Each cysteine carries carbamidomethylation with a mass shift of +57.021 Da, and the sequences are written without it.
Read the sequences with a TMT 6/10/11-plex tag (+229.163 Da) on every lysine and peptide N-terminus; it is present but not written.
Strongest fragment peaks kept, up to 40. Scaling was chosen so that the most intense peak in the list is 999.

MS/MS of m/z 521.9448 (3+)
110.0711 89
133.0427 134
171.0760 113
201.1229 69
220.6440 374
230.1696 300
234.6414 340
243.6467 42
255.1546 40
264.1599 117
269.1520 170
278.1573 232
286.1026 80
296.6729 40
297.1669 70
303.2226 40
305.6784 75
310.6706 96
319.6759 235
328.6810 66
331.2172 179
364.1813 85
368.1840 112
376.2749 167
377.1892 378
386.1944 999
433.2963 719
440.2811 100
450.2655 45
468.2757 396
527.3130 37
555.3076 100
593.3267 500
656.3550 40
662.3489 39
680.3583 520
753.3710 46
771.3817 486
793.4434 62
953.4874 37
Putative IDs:
* THSTDLSCGK (secure)
Elemental formula: C59[13C]8H112N16[15N]2O22S
Calculated mass: 1562.8128 Da
Mass error: -0.2 ppm
Cleavages seen: 9 of 9
Measured neutral mass: 1562.813 Da
Residues whose order the peaks leave open: none
Assigned peaks: 386.1944 is b5^2+, 433.2963 is y2, 680.3583 is y4, 593.3267 is y3, 771.3817 is b5, 468.2757 is b2, 377.1892 is b5-H2O^2+, 234.6414 is b2^2+, 230.1696 is intact tag, 319.6759 is b4-H2O^2+, 278.1573 is b3^2+, 331.2172 is b1, 269.1520 is b3-H2O^2+, 376.2749 is y1, 133.0427 is Imm-C(cam), 440.2811 is a2, 555.3076 is b3, 110.0711 is Imm-H, 297.1669 is y3^2+, 201.1229 is internal LS, 328.6810 is b4^2+, 793.4434 is y5, 753.3710 is b5-H2O, 450.2655 is b2-H2O, 656.3550 is b4, 303.2226 is a1, 662.3489 is y4-H2O, 527.3130 is a3, 953.4874 is b7-H2O

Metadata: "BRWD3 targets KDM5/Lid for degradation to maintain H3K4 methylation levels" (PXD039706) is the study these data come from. Biological source: Drosophila melanogaster. Sample details: material: embryos; time: 18-24 h after egg laying; extract: anti-HA immunoprecipitation; mixed conditions: BRWD3-HA IP and Oregon-R control IP, 3 replicates each. Digestion was done with trypsin. Note that the data were acquired on Orbitrap Fusion with HCD fragmentation.